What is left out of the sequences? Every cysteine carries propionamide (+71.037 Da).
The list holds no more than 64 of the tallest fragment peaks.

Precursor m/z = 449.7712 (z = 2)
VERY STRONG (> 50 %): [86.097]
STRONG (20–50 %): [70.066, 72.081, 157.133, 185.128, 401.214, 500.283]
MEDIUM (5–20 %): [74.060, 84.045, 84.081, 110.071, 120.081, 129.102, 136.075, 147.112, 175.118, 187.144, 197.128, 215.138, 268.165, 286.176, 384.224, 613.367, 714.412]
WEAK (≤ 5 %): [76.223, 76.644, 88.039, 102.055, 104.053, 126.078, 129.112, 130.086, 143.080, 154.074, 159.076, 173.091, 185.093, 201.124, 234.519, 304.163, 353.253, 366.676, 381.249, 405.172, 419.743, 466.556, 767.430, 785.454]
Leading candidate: LATLVPER
Confidence in the match: 99%
Molecular formula: C40H71N11O12
Precursor error: -0.6 ppm
Intensity explained: 77%
Cleavages seen: 7 of 7
Residues the ladder does not order: none
Labelled peaks: 70.07 Imm-P, 72.08 Imm-V, 74.06 Imm-T, 84.05 Imm-E-H2O, 86.10 Imm-L/I, 102.06 Imm-E, 129.11 Imm-R, 157.13 a2, 173.09 internal AT, 175.12 y1, 185.13 b2, 187.14 internal TL-CO, 197.13 internal VP, 215.14 internal TL, 268.17 b3-H2O, 286.18 b3, 304.16 y2, 381.25 b4-H2O, 384.22 y7-H2O²⁺, 401.21 y3, 500.28 y4, 613.37 y5, 714.41 y6, 785.45 y7

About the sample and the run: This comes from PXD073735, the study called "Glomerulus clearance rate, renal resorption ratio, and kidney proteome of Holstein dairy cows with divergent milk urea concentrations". Sampled organism(s): Bos taurus. Recorded for this sample: strain: German Holstein; material: kidney cortex and medulla; medium: total mixed ration, 15% crude protein. Enzymatic digestion was performed using trypsin. The instrument in this experiment was Q Exactive HF.